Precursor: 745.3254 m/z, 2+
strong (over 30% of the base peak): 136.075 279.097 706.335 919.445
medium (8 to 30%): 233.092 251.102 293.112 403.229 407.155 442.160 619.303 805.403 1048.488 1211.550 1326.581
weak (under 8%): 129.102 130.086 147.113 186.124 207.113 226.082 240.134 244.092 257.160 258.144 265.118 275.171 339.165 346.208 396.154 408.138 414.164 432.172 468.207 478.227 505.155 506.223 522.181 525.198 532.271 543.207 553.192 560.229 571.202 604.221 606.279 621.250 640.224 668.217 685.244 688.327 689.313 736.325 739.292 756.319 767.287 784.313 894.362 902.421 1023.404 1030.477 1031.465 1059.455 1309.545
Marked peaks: 147.113 [y1 +K], 275.171 [y2 +Q], 346.208 [y3 +A], 403.229 [y4 +G], 532.271 [y5 +E], 619.303 [y6 +S], 706.335 [y7 +S], 805.403 [y8 +V], 919.445 [y9 +N], 1048.488 [y10 +E], 1211.550 [y11 +Y], 606.279 [y11²⁺], 1326.581 [y12 +D], 279.097 [b2 +YD], 442.160 [b3 +Y], 571.202 [b4 +E], 685.244 [b5 +N], 784.313 [b6 +V], 129.102 [y1-H2O], 130.086 [y1-NH3], 257.160 [y2-H2O], 258.144 [y2-NH3], 688.327 [y7-H2O], 689.313 [y7-NH3], 902.421 [y9-NH3], 1030.477 [y10-H2O], 1031.465 [y10-NH3], 1309.545 [y12-NH3], 553.192 [b4-H2O], 668.217 [b5-NH3], 767.287 [b6-NH3], 251.102 [a2], 414.164 [a3], 543.207 [a4], 756.319 [a6], 736.325 [precursor-H2O²⁺], 226.082 [internal-EN-H2O], 244.092 [internal-EN], 265.118 [internal-YE-CO], 293.112 [internal-YE], 407.155 [internal-YEN], 408.138 [internal-DYE], 506.223 [internal-YENV], 522.181 [internal-DYEN], 136.075 [imm(Y)]
Interpretation: YDYENVSSEGAQK
Chance of being right: 99%
Alternatives: none
PTMs: none
Chemical formula: C63H92N16O26
Monoisotopic mass: 1488.6369 Da
Explained intensity: 90%
Organism: Candida albicans

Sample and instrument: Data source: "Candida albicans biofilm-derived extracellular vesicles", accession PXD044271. This sample is of Candida albicans origin. Recorded for this sample: strain: SC5314; material: biofilm-derived extracellular vesicles; medium: RPMI 1640 with HEPES; time: 48 h biofilm growth. Protease used: trypsin. Recorded on Q Exactive HF.